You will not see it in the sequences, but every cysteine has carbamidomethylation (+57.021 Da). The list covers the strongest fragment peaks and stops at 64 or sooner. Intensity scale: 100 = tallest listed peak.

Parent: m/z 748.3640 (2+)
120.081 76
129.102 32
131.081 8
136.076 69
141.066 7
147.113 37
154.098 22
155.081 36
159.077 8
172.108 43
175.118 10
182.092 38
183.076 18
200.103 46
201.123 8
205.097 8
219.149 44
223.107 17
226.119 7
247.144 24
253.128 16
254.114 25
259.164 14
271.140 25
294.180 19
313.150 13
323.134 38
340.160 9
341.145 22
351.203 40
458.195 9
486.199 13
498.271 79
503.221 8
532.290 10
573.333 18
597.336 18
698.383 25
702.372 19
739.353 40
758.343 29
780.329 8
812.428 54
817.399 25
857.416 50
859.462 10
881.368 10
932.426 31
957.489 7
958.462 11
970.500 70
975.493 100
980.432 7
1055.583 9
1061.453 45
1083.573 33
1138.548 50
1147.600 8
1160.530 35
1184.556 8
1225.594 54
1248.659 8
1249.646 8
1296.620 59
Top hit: QAASYYNTVFGFK (confident, 99%)
Calculated monoisotopic mass: 1494.7143 Da | Precursor error: -0.6 ppm | Cleavages seen: 11 of 12 | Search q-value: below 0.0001
Matched peaks:
  120.081 imm. F
  129.102 y1-H2O
  131.081 internal-AS-CO
  136.076 imm. Y
  141.066 internal-AS-H2O
  147.113 y1
  159.077 internal-AS
  172.108 a2
  182.092 b2-H2O
  183.076 b2-NH3
  200.103 b2
  201.123 internal-TV
  205.097 internal-FG
  219.149 internal-VF-CO
  247.144 internal-VF
  253.128 b3-H2O
  254.114 b3-NH3
  271.140 b3
  294.180 y2
  340.160 b4-H2O
  341.145 b4-NH3
  351.203 y3
  498.271 y4
  503.221 b5-H2O
  597.336 y5
  698.383 y6
  739.353 precursor-H2O 2+
  780.329 b7-H2O
  812.428 y7
  881.368 b8-H2O
  957.489 y8-H2O
  958.462 y8-NH3
  975.493 y8
  980.432 b9-H2O
  1138.548 y9
  1225.594 y10
  1296.620 y11

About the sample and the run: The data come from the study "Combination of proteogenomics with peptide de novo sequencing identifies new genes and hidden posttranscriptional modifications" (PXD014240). The sample analysed here came from Sordaria macrospora. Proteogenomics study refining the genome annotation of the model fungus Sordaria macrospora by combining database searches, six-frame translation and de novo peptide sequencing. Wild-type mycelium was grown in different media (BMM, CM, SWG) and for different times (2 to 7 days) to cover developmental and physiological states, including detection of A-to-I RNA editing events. Digested with trypsin.